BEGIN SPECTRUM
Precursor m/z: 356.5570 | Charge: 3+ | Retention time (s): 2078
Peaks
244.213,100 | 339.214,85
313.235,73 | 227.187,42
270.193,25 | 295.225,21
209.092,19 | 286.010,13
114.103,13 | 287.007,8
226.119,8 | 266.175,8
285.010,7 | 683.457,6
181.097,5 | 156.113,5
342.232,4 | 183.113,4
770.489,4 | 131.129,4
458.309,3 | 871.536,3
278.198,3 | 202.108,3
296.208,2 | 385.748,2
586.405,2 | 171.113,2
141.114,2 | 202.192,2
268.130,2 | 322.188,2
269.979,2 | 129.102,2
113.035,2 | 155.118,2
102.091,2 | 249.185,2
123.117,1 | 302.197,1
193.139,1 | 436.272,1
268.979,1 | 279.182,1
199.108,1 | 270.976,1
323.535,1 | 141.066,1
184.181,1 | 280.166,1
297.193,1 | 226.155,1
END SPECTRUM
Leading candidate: VPTSPKGRLL
Probability correct: 90%
Mods: none
Molecular formula: C48H86N14O13
Calculated monoisotopic mass: 1066.6499 Da
Share of listed intensity explained: 6%
Species: Homo sapiens
Measured neutral mass: 1066.649 Da
Stretches of unproven order: G7-L10
Peaks accounted for:
b3-H2O	280.166
y9³⁺	323.535
y6²⁺	342.232
y7²⁺	385.748
y8²⁺	436.272
y4	458.309
y5	586.405
y6	683.457
y7	770.489
y8	871.536

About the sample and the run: Organism(s): Homo sapiens. Experimental condition: clinical group: metastatic ovarian cancer; extract: HLA class I immunopeptidome. No protease was added before measurement. The measurements used Orbitrap Eclipse as the mass spectrometer and HCD for fragmentation.